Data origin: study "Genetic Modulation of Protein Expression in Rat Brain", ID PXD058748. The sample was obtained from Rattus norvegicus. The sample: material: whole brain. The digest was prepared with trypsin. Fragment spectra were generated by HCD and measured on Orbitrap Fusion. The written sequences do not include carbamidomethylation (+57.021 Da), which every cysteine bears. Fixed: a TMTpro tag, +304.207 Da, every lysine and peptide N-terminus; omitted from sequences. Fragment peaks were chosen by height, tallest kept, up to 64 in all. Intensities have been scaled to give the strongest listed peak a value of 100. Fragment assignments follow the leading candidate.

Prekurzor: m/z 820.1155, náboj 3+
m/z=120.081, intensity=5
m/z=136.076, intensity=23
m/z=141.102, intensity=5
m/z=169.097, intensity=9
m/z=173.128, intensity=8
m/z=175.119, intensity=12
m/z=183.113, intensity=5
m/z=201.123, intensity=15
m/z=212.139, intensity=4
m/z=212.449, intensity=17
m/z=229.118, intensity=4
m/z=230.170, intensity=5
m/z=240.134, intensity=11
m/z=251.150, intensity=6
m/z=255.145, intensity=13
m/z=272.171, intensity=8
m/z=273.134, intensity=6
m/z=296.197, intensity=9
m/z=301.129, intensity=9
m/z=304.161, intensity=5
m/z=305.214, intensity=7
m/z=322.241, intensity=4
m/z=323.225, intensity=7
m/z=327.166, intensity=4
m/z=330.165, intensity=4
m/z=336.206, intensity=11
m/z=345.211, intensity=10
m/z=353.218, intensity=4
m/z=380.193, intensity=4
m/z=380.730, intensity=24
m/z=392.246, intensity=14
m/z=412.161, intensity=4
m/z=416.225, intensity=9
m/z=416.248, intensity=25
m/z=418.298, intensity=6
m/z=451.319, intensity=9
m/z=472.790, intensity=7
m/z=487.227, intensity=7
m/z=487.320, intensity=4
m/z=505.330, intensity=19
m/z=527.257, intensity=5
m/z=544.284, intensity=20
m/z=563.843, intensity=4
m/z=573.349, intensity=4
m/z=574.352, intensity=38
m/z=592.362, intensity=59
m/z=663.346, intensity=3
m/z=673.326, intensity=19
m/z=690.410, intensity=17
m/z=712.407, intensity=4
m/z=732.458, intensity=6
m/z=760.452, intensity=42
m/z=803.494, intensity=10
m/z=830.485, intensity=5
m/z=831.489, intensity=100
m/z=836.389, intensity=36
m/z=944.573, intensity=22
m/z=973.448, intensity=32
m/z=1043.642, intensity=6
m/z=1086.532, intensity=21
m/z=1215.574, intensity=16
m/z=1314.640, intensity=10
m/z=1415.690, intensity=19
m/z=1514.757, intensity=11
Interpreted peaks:
  175.119 y1 +R
  272.171 y2 +P
  416.225 y4 +GS
  544.284 y5 +Q
  673.326 y6 +E
  836.389 y7 +Y
  973.448 y8 +H
  487.227 y8^2
  1086.532 y9 +L
  1215.574 y10 +E
  1314.640 y11 +V
  1415.690 y12 +T
  1514.757 y13 +V
  392.246 b1 +S
  505.330 b2 +L
  592.362 b3 +S
  760.452 b5 +PA
  831.489 b6 +A
  944.573 b7 +I
  1043.642 b8 +V
  255.145 y2-17
  527.257 y5-17
  487.320 b2-18
  574.352 b3-18
  732.458 a5
  803.494 a6
  141.102 internal PA-28
  169.097 internal PA
  173.128 internal LS-28
  183.113 internal LS-18
  201.123 internal LS
  229.118 internal VE
  240.134 internal PAA
  251.150 internal LH
  273.134 internal HY-28
  301.129 internal HY
  327.166 internal SPAA
  330.165 internal TVE
  353.218 internal PAAI
  380.193 internal ELH
  136.076 imm. Y
  305.214 tag ion
Shortlist:
1. SLSPAAIVTVELHYEQGSPR: 0.99
Molecular formula: C103[13C]7H177N27[15N]2O34; Error: +2.4 ppm; Intensity explained: 78%; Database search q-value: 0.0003; Protein: C2CD2-like (C2cd2l, F7EUW3); Precursor neutral mass: 2457.325 Da; Order not shown by the fragments: P4-A5, G17-S18